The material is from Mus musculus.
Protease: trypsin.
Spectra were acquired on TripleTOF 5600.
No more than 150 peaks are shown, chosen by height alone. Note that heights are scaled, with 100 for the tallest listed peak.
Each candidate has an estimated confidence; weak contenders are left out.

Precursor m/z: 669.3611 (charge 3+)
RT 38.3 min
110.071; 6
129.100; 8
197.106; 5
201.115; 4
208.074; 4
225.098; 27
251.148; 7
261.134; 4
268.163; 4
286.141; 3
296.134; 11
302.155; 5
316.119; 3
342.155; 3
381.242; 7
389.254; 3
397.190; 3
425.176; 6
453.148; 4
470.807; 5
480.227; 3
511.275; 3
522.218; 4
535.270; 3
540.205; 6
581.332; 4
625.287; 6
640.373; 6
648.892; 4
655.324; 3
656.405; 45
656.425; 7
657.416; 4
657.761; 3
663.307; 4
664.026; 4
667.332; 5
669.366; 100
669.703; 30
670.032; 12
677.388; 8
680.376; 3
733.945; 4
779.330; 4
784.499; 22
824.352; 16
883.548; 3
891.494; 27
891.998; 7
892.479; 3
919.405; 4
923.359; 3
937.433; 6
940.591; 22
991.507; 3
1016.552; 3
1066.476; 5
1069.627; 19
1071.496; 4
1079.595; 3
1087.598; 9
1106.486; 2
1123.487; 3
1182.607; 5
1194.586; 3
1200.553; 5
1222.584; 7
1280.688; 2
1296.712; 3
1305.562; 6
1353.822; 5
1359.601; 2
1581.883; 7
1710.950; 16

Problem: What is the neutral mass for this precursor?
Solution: 2005.061 Da, i.e. (m/z − 1.00728) × 3.

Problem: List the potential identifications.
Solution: SHAEDLGNLEGVKPAVLTR
Certainty: very strong, 99%

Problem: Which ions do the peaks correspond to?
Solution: 389.254 [y3]; 656.405 [y6]; 784.499 [y7]; 940.591 [y9]; 470.807 [y9(2+)]; 1069.627 [y10]; 648.892 [y12(2+)]; 677.388 [y13(2+)]; 733.945 [y14(2+)]; 1581.883 [y15]; 1710.950 [y16]; 891.494 [y17(2+)]; 225.098 [b2]; 296.134 [b3]; 425.176 [b4]; 540.205 [b5]; 824.352 [b8]; 937.433 [b9]; 1066.476 [b10]; 1123.487 [b11]; 1222.584 [b12]; 640.373 [y12-NH3(2+)]; 1106.486 [b11-NH3]; 667.332 [b13-NH3(2+)]; 197.106 [a2]; 268.163 [int. PAV]; 286.141 [int. DLG]; 110.071 [immonium H]; 891.998 [y17(2+) iso1]